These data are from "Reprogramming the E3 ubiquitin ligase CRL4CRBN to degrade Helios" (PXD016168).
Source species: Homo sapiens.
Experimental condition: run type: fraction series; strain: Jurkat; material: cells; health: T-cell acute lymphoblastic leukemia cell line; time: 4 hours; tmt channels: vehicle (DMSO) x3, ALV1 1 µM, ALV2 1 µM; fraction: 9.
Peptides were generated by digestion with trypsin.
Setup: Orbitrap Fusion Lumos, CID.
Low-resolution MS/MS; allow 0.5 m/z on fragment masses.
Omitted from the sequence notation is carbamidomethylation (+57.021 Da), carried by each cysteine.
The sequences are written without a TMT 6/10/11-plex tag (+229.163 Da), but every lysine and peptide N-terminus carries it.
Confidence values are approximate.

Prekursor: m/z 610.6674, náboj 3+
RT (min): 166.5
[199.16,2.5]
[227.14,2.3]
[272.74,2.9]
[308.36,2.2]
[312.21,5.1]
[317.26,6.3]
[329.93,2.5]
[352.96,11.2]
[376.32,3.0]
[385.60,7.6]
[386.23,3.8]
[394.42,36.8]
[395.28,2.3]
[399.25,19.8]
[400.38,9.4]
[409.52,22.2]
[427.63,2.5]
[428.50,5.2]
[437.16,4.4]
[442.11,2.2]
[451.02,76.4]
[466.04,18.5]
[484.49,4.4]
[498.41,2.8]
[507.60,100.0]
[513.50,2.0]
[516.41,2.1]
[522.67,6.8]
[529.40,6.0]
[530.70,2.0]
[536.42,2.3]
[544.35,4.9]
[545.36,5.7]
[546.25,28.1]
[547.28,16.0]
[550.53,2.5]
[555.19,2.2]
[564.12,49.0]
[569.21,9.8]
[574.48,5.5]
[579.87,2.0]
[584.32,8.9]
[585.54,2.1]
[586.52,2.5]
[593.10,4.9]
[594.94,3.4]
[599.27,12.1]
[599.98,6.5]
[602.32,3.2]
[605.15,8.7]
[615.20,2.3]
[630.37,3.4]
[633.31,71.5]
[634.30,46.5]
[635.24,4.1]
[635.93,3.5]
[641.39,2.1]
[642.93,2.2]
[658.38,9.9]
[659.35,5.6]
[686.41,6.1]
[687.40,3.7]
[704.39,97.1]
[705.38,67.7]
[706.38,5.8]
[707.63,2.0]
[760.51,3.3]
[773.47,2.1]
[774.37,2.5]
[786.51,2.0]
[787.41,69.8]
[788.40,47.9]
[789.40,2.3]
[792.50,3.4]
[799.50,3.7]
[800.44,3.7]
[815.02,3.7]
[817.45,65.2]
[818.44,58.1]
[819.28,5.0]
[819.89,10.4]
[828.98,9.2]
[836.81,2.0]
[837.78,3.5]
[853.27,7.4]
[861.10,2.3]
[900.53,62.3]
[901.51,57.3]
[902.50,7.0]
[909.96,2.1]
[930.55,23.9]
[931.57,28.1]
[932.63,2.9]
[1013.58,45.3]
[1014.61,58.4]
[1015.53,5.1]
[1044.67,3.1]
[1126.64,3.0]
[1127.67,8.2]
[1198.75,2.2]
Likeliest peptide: AGWNELLIASFSHR
Chance of being right: 99%
Molecular formula: C81[13C]4H129N22[15N]O22
Monoisotopic mass: 1828.9787 Da
Precursor mass error: +0.9 ppm
Matched intensity: 49%
Bond coverage: 10 of 13
What each peak is: [(312.21, "y2"), (399.25, "y3"), (546.25, "y4"), (633.31, "y5"), (704.39, "y6"), (352.96, "y6 2+"), (817.45, "y7"), (409.52, "y7 2+"), (930.55, "y8"), (466.04, "y8 2+"), (544.35, "b3"), (658.38, "b4"), (787.41, "b5"), (900.53, "b6"), (1013.58, "b7"), (507.60, "b7 2+"), (1126.64, "b8"), (564.12, "b8 2+"), (599.27, "b9 2+"), (641.39, "b4-NH3"), (516.41, "a3"), (819.89, "b13-H2O 2+ or b13-NH3 2+"), (659.35, "b4 iso1")]